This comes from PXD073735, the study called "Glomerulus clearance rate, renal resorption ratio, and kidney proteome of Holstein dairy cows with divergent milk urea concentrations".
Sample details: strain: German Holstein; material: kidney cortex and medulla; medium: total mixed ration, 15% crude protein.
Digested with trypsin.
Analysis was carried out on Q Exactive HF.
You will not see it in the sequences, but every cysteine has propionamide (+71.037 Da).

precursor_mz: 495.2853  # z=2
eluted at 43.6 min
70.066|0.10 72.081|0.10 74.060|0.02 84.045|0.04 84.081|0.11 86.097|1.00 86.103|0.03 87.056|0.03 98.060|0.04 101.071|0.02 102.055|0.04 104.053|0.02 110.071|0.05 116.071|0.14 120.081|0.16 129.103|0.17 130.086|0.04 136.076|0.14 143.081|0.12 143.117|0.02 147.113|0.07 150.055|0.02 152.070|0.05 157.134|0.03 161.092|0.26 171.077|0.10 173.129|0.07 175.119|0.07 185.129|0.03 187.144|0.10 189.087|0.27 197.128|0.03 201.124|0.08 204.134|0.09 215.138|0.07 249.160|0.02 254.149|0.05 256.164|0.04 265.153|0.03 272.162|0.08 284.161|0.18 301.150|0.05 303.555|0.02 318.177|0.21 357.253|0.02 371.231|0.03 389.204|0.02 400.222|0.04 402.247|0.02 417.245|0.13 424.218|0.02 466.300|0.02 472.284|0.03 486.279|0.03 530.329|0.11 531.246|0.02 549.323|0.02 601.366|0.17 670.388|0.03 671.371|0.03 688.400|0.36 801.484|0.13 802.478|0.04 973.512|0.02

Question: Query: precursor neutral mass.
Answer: 988.556 Da = 2 × (m/z − 1.00728).

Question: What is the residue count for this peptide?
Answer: It has 10 residues.

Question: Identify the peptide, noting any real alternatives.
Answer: STLSALVNGK
Posterior probability: 0.99

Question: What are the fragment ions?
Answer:
m/z 72.08: Imm-V
m/z 74.06: Imm-T
m/z 84.08: Imm-K-NH3
m/z 86.10: Imm-L/I
m/z 87.06: Imm-N
m/z 129.10: y1-H2O
m/z 130.09: y1-NH3
m/z 147.11: y1
m/z 157.13: int. AL-CO
m/z 161.09: a2
m/z 171.08: b2-H2O
m/z 173.13: int. LS-CO
m/z 185.13: int. AL
m/z 187.14: int. TL-CO
m/z 189.09: b2
m/z 197.13: int. TL-H2O
m/z 201.12: int. LS
m/z 204.13: y2
m/z 215.14: int. TL
m/z 254.15: int. LSA-H2O
m/z 272.16: int. LSA
m/z 284.16: b3-H2O
m/z 301.15: y3-NH3
m/z 318.18: y3
m/z 371.23: int. SALV
m/z 389.20: b4
m/z 400.22: y4-NH3
m/z 417.25: y4
m/z 486.28: prec-H2O++
m/z 530.33: y5
m/z 601.37: y6
m/z 670.39: y7-H2O
m/z 671.37: y7-NH3
m/z 688.40: y7
m/z 801.48: y8